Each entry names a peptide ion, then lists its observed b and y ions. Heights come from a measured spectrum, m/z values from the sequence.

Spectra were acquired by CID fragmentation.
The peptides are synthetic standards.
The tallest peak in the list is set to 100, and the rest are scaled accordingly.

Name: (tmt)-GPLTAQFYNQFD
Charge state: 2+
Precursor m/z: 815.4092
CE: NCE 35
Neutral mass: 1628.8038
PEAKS
281.113: 5% y(2)
409.172: 5% y(3)
497.328: 18% b(3)
523.215: 23% y(4)
598.376: 18% b(4)
669.413: 36% b(5)
686.278: 27% y(5)
797.472: 100% b(6)
833.346: 27% y(6)
944.540: 64% b(7)
961.405: 23% y(7)
1032.442: 14% y(8)
1107.604: 68% b(8)
1133.490: 14% y(9)
1221.646: 18% b(9)
1349.705: 18% b(10)
$$$$

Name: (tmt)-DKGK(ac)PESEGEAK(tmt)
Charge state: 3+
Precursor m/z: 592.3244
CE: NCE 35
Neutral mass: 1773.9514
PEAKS
345.197: 2% b(1)
350.713: 9% b(4)²⁺
376.276: 45% y(1)
381.713: 2% y(5)²⁺
399.240: 4% b(5)²⁺
425.229: 4% y(6)²⁺
447.313: 46% y(2)
463.761: 10% b(6)²⁺
473.292: 6% b(2)
489.751: 1% y(7)²⁺
507.277: 17% b(7)²⁺
530.314: 6% b(3)
538.277: 53% y(8)²⁺
571.798: 41% b(8)²⁺
576.355: 18% y(3)
600.309: 5% b(9)²⁺
623.330: 2% y(9)²⁺
633.377: 43% y(4)
651.841: 4% y(10)²⁺
664.830: 58% b(10)²⁺
700.419: 100% b(4)
715.888: 1% y(11)²⁺
762.419: 9% y(5)
849.452: 8% y(6)
926.514: 3% b(6)
1013.547: 1% b(7)
1075.547: 12% y(8)
$$$$

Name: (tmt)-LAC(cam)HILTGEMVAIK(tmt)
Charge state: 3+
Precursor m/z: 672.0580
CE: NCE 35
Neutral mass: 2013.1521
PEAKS
330.236: 2% y(4)²⁺
343.254: 4% b(1)
356.194: 11% b(4)²⁺
376.276: 60% y(1)
412.736: 13% b(5)²⁺
414.291: 1% b(2)
460.278: 1% y(6)²⁺
469.278: 18% b(6)²⁺
488.789: 8% y(7)²⁺
489.360: 73% y(2)
519.802: 12% b(7)²⁺
539.312: 10% y(8)²⁺
548.313: 8% b(8)²⁺
560.397: 86% y(3)
574.322: 4% b(3)
595.854: 3% y(9)²⁺
612.834: 77% b(9)²⁺
659.465: 37% y(4)
678.354: 52% b(10)²⁺
711.381: 7% b(4)
727.888: 82% b(11)²⁺
763.407: 100% b(12)²⁺
790.506: 16% y(5)
819.949: 67% b(13)²⁺
824.465: 8% b(5)
836.460: 3% y(13)²⁺
919.548: 7% y(6)
937.549: 5% b(6)
976.570: 10% y(7)
1038.597: 1% b(7)
1077.618: 7% y(8)
1190.702: 3% y(9)
$$$$

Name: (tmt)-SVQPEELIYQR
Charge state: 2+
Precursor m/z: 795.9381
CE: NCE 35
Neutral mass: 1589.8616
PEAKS
303.178: 1% y(2)
317.202: 15% b(1)
416.271: 20% b(2)
466.241: 7% y(3)
544.329: 56% b(3)
579.325: 6% y(4)
641.382: 1% b(4)
692.409: 27% y(5)
770.425: 14% b(5)
821.452: 19% y(6)
899.467: 31% b(6)
950.494: 4% y(7)
1012.551: 26% b(7)
1047.547: 100% y(8)
1125.635: 31% b(8)
1175.605: 23% y(9)
1274.674: 20% y(10)
1288.699: 9% b(9)
1416.757: 11% b(10)
$$$$

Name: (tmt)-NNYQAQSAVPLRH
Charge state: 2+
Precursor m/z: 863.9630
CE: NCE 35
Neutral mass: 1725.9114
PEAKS
344.213: 6% b(1)
458.256: 9% b(2)
522.315: 55% y(4)
621.383: 28% y(5)
692.420: 9% y(6)
749.378: 26% b(4)
779.452: 19% y(7)
786.428: 100% b(12)²⁺
820.415: 26% b(5)
907.511: 9% y(8)
948.474: 17% b(6)
978.548: 21% y(9)
1035.506: 11% b(7)
1106.607: 45% y(10)
1205.611: 96% b(9)
1269.670: 11% y(11)
1383.713: 9% y(12)
1415.748: 4% b(11)
1571.849: 13% b(12)
$$$$

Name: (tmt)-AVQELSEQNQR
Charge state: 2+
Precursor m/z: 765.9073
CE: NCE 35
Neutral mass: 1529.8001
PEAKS
301.207: 39% b(1)
303.178: 3% y(2)
400.276: 38% b(2)
417.220: 9% y(3)
437.723: 1% y(7)²⁺
502.244: 1% y(8)²⁺
528.334: 45% b(3)
545.279: 53% y(4)
566.273: 1% y(9)²⁺
657.377: 100% b(4)
674.322: 24% y(5)
761.354: 3% y(6)
770.461: 21% b(5)
857.493: 32% b(6)
874.438: 55% y(7)
986.536: 45% b(7)
1003.480: 37% y(8)
1114.594: 46% b(8)
1131.539: 45% y(9)
1228.637: 11% b(9)
1230.607: 28% y(10)
1356.696: 17% b(10)
$$$$

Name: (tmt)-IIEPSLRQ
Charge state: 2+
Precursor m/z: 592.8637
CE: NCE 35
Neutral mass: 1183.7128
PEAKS
303.178: 1% y(2)
343.254: 34% b(1)
416.262: 3% y(3)
456.338: 22% b(2)
519.829: 100% b(7)²⁺
585.381: 95% b(3)
600.346: 82% y(5)
682.434: 1% b(4)
729.389: 14% y(6)
769.466: 13% b(5)
842.473: 54% y(7)
882.550: 16% b(6)
$$$$

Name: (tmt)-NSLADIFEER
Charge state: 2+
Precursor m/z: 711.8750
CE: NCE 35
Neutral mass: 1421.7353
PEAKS
304.162: 26% y(2)
344.213: 8% b(1)
431.245: 9% b(2)
433.204: 2% y(3)
544.329: 11% b(3)
580.273: 4% y(4)
615.366: 11% b(4)
693.357: 91% y(5)
730.393: 100% b(5)
808.384: 6% y(6)
843.477: 23% b(6)
879.421: 9% y(7)
990.546: 13% b(7)
992.505: 7% y(8)
1079.537: 11% y(9)
1119.588: 33% b(8)
1248.631: 13% b(9)
$$$$